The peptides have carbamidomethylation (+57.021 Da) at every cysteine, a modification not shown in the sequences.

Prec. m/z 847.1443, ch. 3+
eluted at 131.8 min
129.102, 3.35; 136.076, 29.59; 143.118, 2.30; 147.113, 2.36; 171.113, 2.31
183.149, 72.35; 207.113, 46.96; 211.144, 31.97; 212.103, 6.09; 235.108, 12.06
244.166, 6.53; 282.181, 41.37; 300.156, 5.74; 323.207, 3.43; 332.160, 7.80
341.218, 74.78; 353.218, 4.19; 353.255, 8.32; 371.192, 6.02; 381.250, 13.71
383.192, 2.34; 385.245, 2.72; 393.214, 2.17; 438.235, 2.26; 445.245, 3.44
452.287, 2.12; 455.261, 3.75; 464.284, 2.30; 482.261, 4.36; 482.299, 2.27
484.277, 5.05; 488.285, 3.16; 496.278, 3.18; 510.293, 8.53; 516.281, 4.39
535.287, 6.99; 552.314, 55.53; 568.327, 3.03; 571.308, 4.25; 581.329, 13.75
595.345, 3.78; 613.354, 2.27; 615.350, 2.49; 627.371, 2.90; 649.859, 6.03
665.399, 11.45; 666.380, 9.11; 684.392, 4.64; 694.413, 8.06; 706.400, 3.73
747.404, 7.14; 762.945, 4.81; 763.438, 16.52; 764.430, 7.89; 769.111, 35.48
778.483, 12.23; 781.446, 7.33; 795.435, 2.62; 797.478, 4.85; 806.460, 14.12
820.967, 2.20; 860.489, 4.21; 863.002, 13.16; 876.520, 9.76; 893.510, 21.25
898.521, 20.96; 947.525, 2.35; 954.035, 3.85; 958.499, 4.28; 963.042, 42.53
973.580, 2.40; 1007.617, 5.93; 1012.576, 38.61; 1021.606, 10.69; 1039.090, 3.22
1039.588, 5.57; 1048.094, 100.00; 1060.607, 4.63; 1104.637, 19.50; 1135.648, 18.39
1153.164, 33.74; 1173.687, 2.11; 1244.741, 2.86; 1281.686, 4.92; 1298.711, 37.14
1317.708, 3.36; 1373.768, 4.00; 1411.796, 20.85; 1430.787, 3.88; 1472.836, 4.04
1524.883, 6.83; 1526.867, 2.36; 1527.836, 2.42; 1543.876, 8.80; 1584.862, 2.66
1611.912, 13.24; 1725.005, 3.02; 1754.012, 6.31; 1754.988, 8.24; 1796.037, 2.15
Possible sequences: {"AYPIAVEALSLIYNKDLLPNPPK": "confident, 99%"}
PTMs: none | Elemental formula: C120H191N27O33 | Theoretical neutral mass: 2538.4098 Da | Precursor mass error: +0.5 ppm | Bond coverage: 21 of 22 | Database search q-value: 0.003 | Source protein: Maltose/maltodextrin-binding periplasmic protein (malE, P0AEX9) | Taxon: Escherichia coli | Neutral mass: 2538.411 Da | Peptide ends: one end was not made by the enzyme
Peak identities: y19 2+ 1048.09; y3 341.22; internal-PI-CO 183.15; y5 552.31; a2 207.11; y17 2+ 963.04; internal-PIA 282.18; y18 2+ 1012.58; y11 1298.71; y21 3+ 769.11; y21 2+ 1153.16; internal-PI 211.14; imm. Y 136.08; y8 893.51; y16 2+ 898.52; y12 1411.80; y20 2+ 1104.64; y10 1135.65; y14 2+ 806.46; internal-PIAVEA 581.33; internal-PIAV 381.25; y14 1611.91; y15 2+ 863.00; y7 778.48; b2 235.11; y6 665.40; y9 1021.61; internal-PIAVE 510.29; b3 332.16; y5-NH3 535.29; y13 1524.88; y2 244.17; internal-PN 212.10; y11 2+ 649.86; internal-AVEA 371.19; internal-AVE 300.16; y19-NH3 2+ 1039.59; y11-NH3 1281.69; y13 2+ 762.95; b5 516.28; y17-H2O 2+ 954.04; y4 455.26; y12 2+ 706.40; b4 445.25; y3-H2O 323.21; y1-H2O 129.10; y19-H2O 2+ 1039.09; a5 488.29; y10 2+ 568.33; y15 1725.01; internal-ALSL 385.25; b6 615.35; y1 147.11; y3 2+ 171.11; y4-NH3 438.24; y16 1796.04

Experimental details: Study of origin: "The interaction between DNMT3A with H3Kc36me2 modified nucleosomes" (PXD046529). The specimen is from Homo sapiens. Experimental condition: material: recombinant DNMT3A1 (1-427) in complex with H3Kc36me2 nucleosomes; treatment: EDC/sulfo-NHS cross-linking; extract: gel bands above DNMT3A1 1-427, tryptic digest. enzyme=trypsin. Spectrometer: Orbitrap Fusion Lumos.